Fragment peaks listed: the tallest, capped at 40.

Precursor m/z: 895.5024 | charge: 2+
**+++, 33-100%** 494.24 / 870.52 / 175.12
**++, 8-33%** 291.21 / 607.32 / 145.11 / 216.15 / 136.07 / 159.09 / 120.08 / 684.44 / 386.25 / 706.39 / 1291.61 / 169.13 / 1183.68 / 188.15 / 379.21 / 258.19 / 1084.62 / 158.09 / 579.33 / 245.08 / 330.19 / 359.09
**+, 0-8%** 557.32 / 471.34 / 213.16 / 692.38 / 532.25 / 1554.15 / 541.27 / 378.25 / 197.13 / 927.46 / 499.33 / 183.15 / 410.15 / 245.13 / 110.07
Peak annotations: 494.24: b3, 870.52: y7, 175.12: y1, 607.32: b4, 145.11: intact tag, 216.15: b1, 136.07: Y immonium, 159.09: W immonium, 684.44: y6, 706.39: b5, 169.13: internal-PV-CO, 1183.68: y10, 188.15: a1, 379.21: b2, 1084.62: y9, 158.09: y1-NH3, 579.33: a4, 213.16: internal-LV, 197.13: internal-PV
Sequence: [iTRAQ4plex]-AYDLVVDWPVTLVR (99%)
Modified residues: an iTRAQ 4-plex tag on the N-terminus
Molecular formula: C82[13C]3H132N19[15N]O22
Monoisotopic mass: 1788.9896 Da
Error: +0.4 ppm
Explained intensity: 68%
Backbone bonds with an ion: 8 of 13
Source protein: NADH dehydrogenase [ubiquinone] 1 beta subcomplex subunit 10 (Ndufb10, Q9DCS9)
Protein positions: 36-49
Taxon: Mus musculus
Precursor neutral mass: 1788.990 Da
Residues whose order the peaks leave open: V6-D7, P9-V13

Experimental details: The sample is from Mus musculus. Sample details: material: sperm; itraq mix: Cmtm4 knockout and wild type. The digest was prepared with trypsin. Measured on Q Exactive.